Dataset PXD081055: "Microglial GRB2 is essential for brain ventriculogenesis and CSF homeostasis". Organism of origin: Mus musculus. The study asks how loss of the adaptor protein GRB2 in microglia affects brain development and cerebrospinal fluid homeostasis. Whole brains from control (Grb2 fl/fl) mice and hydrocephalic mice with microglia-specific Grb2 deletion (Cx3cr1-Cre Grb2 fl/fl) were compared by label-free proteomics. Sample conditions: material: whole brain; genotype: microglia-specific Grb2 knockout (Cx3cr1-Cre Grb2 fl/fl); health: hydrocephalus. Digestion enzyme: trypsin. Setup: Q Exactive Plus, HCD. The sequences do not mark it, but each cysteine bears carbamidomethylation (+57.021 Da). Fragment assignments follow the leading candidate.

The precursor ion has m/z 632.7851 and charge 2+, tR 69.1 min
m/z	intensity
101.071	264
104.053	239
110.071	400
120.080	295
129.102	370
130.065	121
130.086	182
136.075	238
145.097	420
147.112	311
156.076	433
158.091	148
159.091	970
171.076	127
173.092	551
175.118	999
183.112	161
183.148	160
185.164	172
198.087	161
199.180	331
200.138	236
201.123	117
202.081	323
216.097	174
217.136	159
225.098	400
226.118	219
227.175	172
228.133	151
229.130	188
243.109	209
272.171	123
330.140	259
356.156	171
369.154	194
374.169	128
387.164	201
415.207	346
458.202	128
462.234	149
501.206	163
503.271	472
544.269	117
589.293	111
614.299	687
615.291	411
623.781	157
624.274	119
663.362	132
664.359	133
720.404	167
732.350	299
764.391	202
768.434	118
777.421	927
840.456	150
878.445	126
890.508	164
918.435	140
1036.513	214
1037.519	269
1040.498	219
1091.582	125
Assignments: 101.071 = a1, 104.053 = M immonium, 110.071 = H immonium, 156.076 = y1, 159.091 = W immonium, 198.087 = b2-H2O, 216.097 = b2, 225.098 = y2-H2O, 243.109 = y2, 330.140 = y3, 544.269 = y5, 623.781 = prec-H2O²⁺, 624.274 = prec-NH3²⁺, 732.350 = y7, 918.435 = y8
Candidates:
1. QSMWTSTISSH | 99%
Modifications: none
Formula: C53H81N15O19S
Precursor mass error: +0.2 ppm
Share of listed intensity explained: 26%
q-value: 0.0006
Source protein: Dihydropteridine reductase (Qdpr, Q8BVI4)
Residues: 107-117
Protein's organism: Mus musculus
Specificity: one end was not made by the enzyme